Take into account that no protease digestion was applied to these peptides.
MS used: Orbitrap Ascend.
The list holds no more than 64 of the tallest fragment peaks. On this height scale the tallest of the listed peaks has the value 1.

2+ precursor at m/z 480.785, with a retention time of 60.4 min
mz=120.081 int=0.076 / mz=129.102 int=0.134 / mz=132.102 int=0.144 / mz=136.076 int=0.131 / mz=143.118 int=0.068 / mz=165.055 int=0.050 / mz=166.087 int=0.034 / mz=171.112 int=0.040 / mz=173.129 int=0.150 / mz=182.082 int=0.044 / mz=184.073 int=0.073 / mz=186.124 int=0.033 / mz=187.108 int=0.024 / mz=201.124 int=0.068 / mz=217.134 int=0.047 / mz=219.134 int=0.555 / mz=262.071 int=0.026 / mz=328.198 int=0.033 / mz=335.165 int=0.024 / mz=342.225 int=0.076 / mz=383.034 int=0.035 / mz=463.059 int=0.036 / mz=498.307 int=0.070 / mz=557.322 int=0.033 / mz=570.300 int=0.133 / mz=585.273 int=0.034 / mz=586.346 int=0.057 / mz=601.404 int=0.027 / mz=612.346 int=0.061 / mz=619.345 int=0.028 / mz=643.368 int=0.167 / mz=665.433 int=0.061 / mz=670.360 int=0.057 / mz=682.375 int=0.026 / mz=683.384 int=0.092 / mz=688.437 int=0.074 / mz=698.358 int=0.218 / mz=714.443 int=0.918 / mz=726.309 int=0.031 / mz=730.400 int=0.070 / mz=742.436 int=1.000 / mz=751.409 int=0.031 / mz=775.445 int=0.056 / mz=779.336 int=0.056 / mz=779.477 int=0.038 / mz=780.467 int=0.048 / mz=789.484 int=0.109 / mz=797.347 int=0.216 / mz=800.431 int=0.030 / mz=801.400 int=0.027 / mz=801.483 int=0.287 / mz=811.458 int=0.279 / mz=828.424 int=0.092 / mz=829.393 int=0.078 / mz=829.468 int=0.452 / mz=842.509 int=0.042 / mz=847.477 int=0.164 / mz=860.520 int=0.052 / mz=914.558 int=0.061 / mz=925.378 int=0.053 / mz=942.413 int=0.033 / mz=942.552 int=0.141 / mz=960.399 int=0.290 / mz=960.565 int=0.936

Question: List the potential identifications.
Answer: GKRPFGVSL (99%)

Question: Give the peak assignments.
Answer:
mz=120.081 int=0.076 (immonium F) / mz=129.102 int=0.134 (?) / mz=132.102 int=0.144 (y1+) / mz=136.076 int=0.131 (?) / mz=143.118 int=0.068 (?) / mz=165.055 int=0.050 (?) / mz=166.087 int=0.034 (?) / mz=171.112 int=0.040 (?) / mz=173.129 int=0.150 (?) / mz=182.082 int=0.044 (?) / mz=184.073 int=0.073 (?) / mz=186.124 int=0.033 (b2+) / mz=187.108 int=0.024 (?) / mz=201.124 int=0.068 (y2-H2O+) / mz=217.134 int=0.047 (?) / mz=219.134 int=0.555 (y2+) / mz=262.071 int=0.026 (?) / mz=328.198 int=0.033 (?) / mz=335.165 int=0.024 (?) / mz=342.225 int=0.076 (b3+) / mz=383.034 int=0.035 (?) / mz=463.059 int=0.036 (?) / mz=498.307 int=0.070 (?) / mz=557.322 int=0.033 (?) / mz=570.300 int=0.133 (?) / mz=585.273 int=0.034 (?) / mz=586.346 int=0.057 (b5+) / mz=601.404 int=0.027 (?) / mz=612.346 int=0.061 (?) / mz=619.345 int=0.028 (y6+) / mz=643.368 int=0.167 (b6+) / mz=665.433 int=0.061 (?) / mz=670.360 int=0.057 (?) / mz=682.375 int=0.026 (?) / mz=683.384 int=0.092 (?) / mz=688.437 int=0.074 (?) / mz=698.358 int=0.218 (?) / mz=714.443 int=0.918 (a7+) / mz=726.309 int=0.031 (?) / mz=730.400 int=0.070 (?) / mz=742.436 int=1.000 (b7+) / mz=751.409 int=0.031 (?) / mz=775.445 int=0.056 (y7+) / mz=779.336 int=0.056 (?) / mz=779.477 int=0.038 (?) / mz=780.467 int=0.048 (?) / mz=789.484 int=0.109 (?) / mz=797.347 int=0.216 (?) / mz=800.431 int=0.030 (?) / mz=801.400 int=0.027 (?) / mz=801.483 int=0.287 (?) / mz=811.458 int=0.279 (b8-H2O+) / mz=828.424 int=0.092 (?) / mz=829.393 int=0.078 (?) / mz=829.468 int=0.452 (b8+) / mz=842.509 int=0.042 (?) / mz=847.477 int=0.164 (?) / mz=860.520 int=0.052 (?) / mz=914.558 int=0.061 (?) / mz=925.378 int=0.053 (?) / mz=942.413 int=0.033 (?) / mz=942.552 int=0.141 (?) / mz=960.399 int=0.290 (?) / mz=960.565 int=0.936 (precursor+)
Probable second peptide in the scan: VATSTVRIL, 2+, precursor 480.30. Ions: b2+ 171.11, y5+ 601.40, y6+ 688.44, y7+ 789.48, y8+ 860.52